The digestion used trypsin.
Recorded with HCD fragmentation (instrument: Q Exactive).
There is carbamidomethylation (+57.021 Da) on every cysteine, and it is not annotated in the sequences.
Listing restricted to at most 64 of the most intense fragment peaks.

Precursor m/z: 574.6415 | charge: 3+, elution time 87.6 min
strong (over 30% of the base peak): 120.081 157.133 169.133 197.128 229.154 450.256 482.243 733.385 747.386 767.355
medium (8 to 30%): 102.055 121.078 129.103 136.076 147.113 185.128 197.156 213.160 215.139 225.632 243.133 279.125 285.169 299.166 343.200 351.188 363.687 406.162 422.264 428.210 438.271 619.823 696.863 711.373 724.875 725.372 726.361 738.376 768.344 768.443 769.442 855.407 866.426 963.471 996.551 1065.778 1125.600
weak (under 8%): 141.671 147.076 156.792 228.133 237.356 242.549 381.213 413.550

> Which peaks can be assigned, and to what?
229.154 y2 +PL | 768.443 y7 | 996.551 y9 +EV | 1125.600 y10 +E | 351.188 b3 +RGH | 450.256 b4 +V | 225.632 b4 2+ | 299.166 b5 2+ +F | 726.361 b6 +E | 363.687 b6 2+ | 855.407 b7 +E | 428.210 b7 2+ | 619.823 b10 2+ +VQR | 696.863 b12 2+ +PG | 747.386 b13 2+ +T | 738.376 b13-H2O 2+ | 422.264 a4 | 406.162 internal-FEE | 102.055 Imm-E | 120.081 Imm-F

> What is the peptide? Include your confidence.
RGHVFEEVQRPGTPL - 0.99

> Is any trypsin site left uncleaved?
Missed after R1; count 1.

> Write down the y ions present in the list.
y2, y7, y9 and y10.

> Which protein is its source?
Tr-type G domain-containing protein (LOC112284808, A9U245), residues 752 to 766 (other genes whose proteins hold it: 1).

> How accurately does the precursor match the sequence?
The mass error is +1.0 ppm, as the calculated m/z is 574.6409.